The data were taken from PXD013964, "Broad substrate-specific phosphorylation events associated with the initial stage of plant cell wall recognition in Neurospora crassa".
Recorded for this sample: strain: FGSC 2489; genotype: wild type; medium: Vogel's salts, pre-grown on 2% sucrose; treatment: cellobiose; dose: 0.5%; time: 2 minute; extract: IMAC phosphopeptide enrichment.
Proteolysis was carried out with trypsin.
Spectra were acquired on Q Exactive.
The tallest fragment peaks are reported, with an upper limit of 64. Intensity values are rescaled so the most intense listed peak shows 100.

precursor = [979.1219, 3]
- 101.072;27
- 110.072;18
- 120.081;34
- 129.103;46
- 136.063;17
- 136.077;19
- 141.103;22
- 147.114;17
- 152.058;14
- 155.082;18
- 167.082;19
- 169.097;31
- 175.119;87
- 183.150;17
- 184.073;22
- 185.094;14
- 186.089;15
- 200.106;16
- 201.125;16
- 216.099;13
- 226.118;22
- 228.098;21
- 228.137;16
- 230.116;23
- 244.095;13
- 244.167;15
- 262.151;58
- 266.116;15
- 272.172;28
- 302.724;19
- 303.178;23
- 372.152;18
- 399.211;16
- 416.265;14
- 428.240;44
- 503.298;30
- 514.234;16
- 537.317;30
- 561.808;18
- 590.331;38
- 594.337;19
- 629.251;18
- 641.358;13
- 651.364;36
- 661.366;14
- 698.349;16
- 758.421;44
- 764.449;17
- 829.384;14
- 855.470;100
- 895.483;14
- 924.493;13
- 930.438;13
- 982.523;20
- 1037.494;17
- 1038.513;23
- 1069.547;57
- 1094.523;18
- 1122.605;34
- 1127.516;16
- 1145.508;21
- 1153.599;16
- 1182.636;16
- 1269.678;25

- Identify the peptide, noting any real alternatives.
  1. PFGPDDSLTGSAILGGAQDNS(ph)PPASSLQR 98%

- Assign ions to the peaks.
    855.470 y8+
  175.119 y1+
  758.421 y7+
  428.240 y8++
  590.331 y5+
  120.081 Imm-F
  503.298 y4+
  101.072 Imm-Q
  303.178 y2+
  1145.508 b12+
  629.251 b6+
  372.152 GAQD internal
  1127.516 b12-H2O+
  514.234 b5+
  399.211 b4+
  228.137 LGG internal
  186.089 GGA internal
  416.265 y3+
  829.384 b8+
  661.366 y6+
  216.099 GSA internal
  930.438 b9+
  924.493 y9-H3PO4+

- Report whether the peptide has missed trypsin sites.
  No missed cleavages.

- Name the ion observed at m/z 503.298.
  That peak, m/z 503.298, is y4+: the last 4 residues (SLQR), charge 1+.

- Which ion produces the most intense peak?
  Ion y8+ is the peak at m/z 855.470: the last 8 residues (PPASSLQR), charge 1+.